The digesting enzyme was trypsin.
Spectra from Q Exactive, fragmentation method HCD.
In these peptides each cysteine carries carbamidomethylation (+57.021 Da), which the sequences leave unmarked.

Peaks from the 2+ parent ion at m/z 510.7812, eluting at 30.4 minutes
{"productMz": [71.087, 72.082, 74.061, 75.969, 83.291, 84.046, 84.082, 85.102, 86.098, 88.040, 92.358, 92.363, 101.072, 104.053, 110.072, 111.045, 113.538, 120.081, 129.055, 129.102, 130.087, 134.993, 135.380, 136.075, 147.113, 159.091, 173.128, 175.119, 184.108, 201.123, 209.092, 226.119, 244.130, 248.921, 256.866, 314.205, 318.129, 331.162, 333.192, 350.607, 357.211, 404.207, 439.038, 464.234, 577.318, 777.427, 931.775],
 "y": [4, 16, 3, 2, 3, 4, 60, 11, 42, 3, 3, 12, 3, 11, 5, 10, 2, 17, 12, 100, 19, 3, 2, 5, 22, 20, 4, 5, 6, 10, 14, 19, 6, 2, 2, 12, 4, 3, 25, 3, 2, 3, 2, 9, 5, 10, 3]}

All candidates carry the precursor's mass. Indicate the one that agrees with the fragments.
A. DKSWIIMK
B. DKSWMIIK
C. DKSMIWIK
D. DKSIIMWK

Answer: D

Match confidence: 99%
Fragment matches: 147.113: y1 | 333.192: y2 | 464.234: y3 | 577.318: y4 | 777.427: y6 | 244.130: b2 | 331.162: b3 | 129.102: y1-H2O | 130.087: y1-NH3 | 226.119: b2-H2O | 88.040: a1 | 314.205: SII internal | 84.082: immonium K-NH3 | 86.098: immonium L/I | 104.053: immonium M | 159.091: immonium W